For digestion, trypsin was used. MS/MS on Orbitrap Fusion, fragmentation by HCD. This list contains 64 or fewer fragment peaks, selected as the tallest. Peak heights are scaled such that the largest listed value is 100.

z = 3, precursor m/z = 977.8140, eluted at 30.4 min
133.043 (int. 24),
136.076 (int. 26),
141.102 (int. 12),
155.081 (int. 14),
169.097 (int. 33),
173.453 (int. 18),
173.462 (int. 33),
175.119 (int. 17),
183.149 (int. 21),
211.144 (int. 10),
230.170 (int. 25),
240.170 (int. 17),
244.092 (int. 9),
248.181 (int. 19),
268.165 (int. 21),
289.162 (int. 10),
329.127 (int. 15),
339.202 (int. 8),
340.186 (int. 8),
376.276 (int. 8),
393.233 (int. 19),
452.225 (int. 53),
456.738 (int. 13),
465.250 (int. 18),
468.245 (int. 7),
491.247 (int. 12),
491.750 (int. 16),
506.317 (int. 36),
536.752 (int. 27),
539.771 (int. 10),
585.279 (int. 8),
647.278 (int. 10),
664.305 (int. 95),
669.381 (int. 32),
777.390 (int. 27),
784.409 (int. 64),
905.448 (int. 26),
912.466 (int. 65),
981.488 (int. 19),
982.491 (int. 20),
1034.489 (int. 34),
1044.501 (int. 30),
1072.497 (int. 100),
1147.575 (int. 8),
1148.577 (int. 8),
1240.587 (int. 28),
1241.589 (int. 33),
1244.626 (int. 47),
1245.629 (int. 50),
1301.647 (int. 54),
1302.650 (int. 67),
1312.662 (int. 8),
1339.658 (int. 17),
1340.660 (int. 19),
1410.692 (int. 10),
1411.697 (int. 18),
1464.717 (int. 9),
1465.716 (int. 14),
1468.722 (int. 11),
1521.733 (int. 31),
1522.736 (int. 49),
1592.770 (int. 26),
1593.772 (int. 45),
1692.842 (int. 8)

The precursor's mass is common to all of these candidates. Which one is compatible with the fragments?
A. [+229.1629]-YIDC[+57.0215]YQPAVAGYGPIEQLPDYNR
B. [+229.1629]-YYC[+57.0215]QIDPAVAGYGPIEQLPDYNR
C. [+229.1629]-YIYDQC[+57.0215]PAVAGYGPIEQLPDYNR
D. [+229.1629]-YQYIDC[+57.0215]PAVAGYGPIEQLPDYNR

C, i.e. [+229.1629]-YIYDQC[+57.0215]PAVAGYGPIEQLPDYNR. How many b and y ions does each candidate match? 19 for A, 18 for B, 22 for C and 19 for D.

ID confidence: secure, 99%
Ion assignments:
mz,ion
1072.497,b6+
664.305,y5+
1302.650,y11+ iso1
912.466,b5+
784.409,b4+
1301.647,y11+
452.225,y3+
1245.629,y10+ iso1
1522.736,y13+ iso1
1244.626,y10+
1593.772,y14+ iso1
506.317,b2+
1034.489,y8+
1241.589,b8+ iso1
169.097,int(PA)
669.381,b3+
1521.733,y13+
1044.501,a6+
1240.587,b8+
777.390,y6+
905.448,y7+
136.076,imm(Y)
1592.770,y14+
230.170,tag ion
133.043,imm(C(cam))
268.165,int(PAV)
183.149,int(PI-CO)
393.233,b1+
1340.660,b9+ iso1
1339.658,b9+
175.119,y1+
329.127,int(C[+57.0215]PA)
1465.716,y12+ iso1
155.081,int(GP)
141.102,int(PA-CO)
289.162,y2+
1410.692,b10+
211.144,int(PI)
647.278,y5-NH3+
1464.717,y12+
244.092,int(DQ)
339.202,int(QLP)
1148.577,y9+ iso1
340.186,int(PIE)
1147.575,y9+
468.245,int(PIEQ)